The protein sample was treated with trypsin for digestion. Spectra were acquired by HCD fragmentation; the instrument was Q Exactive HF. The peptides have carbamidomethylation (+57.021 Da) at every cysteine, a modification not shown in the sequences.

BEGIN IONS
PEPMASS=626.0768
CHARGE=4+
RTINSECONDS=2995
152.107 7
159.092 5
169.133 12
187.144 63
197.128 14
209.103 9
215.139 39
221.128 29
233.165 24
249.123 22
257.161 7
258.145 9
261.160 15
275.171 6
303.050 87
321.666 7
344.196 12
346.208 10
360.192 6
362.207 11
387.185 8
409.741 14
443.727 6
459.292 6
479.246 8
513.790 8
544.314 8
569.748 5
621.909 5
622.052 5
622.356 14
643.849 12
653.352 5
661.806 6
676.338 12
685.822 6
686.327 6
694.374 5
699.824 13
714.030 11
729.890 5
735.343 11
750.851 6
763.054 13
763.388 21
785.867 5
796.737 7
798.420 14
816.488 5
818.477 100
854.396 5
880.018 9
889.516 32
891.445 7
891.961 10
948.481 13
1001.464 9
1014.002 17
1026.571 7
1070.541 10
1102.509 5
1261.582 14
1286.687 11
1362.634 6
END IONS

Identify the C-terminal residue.
The residue is lysine (K).

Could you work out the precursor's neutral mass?
The neutral mass is 2500.278 Da, from (m/z − 1.00728) × 4.

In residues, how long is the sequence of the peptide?
21 residues long.

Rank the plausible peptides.
ITFLMNWHATPYHAPVYLAQK (prob. 0.99)

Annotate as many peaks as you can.
159.092 -> imm(W) | 187.144 -> a2 | 197.128 -> b2-H2O | 209.103 -> int(HA) | 215.139 -> b2 | 221.128 -> int(TF-CO) | 233.165 -> int(FL-CO) | 249.123 -> int(TF) | 257.161 -> y2-H2O | 258.145 -> y2-NH3 | 261.160 -> int(FL) | 275.171 -> y2 | 344.196 -> b3-H2O | 346.208 -> y3 | 360.192 -> int(PVY) | 362.207 -> b3 | 409.741 -> y7++ | 459.292 -> y4 | 513.790 -> y9++ | 544.314 -> int(PVYLA) | 622.356 -> y5 | 643.849 -> y11++ | 676.338 -> y17+++ | 694.374 -> y12++ | 714.030 -> y18+++ | 729.890 -> y13++ | 763.054 -> y19+++ | 763.388 -> y19+++ M+1 | 796.737 -> y20+++ | 798.420 -> y14++ | 818.477 -> y7 | 889.516 -> y8 | 948.481 -> y16++ | 1014.002 -> y17++ | 1026.571 -> y9 | 1070.541 -> y18++ | 1286.687 -> y11

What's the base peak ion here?
What appears at m/z 818.477 is y7, namely the last 7 residues (PVYLAQK), charge 1+.

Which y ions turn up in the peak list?
y2, y3, y4, y5, y7, y8, y9, y11, y12, y13, y14, y16, y17, y18, y19 and y20.

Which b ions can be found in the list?
b2 and b3.